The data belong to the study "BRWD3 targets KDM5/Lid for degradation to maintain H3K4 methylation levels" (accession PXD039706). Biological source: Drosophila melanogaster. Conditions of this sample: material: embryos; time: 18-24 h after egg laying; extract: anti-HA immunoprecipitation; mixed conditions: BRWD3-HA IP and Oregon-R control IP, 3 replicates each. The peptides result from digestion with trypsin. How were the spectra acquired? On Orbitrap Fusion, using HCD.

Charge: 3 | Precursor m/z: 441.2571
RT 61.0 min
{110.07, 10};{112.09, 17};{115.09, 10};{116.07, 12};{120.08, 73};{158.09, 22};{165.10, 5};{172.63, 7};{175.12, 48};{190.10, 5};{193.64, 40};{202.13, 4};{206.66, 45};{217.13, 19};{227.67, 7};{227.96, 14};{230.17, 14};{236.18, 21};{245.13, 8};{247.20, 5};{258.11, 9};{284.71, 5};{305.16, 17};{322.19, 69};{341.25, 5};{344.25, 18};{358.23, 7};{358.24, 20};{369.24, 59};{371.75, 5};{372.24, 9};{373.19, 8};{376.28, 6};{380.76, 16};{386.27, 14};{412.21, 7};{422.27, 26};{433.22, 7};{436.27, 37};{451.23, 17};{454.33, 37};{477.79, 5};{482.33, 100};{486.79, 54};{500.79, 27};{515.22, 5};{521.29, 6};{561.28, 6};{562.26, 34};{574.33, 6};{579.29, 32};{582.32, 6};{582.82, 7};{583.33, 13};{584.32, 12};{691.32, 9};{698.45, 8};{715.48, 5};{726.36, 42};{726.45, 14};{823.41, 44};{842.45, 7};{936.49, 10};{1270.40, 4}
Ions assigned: y(1) 175.12, y(2) 322.19, y(3) 451.23, y(4) 579.29, y(5) 726.36, y(6) 823.41, y(6)^2+ 412.21, y(7) 936.49, b(1) 386.27, b(1)^2+ 193.64, b(4)^2+ 372.24, b(5)^2+ 436.27, b(6)^2+ 500.79, b(7)^2+ 574.33, y(1)-17 158.09, y(2)-17 305.16, y(3)-18 433.22, y(4)-18 561.28, y(4)-17 562.26, b(2)-17 482.33, b(4)-17 726.45, internal-PF-28 217.13, internal-PF 245.13, internal-QE 258.11, internal-PFQ 373.19, R-17 immonium 112.09, F immonium 120.08, whole tag 230.17
Sequence: [TMT6plex]-RIPFQEFR
Reliability: 99%
PTMs: a TMT 6/10/11-plex tag on the N-terminus
Chemical formula: C59[13C]4H97N16[15N]O14
Error: -0.8 ppm
Cleavages seen: 7 of 7
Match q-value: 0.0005
Cleavage: one end was not made by the enzyme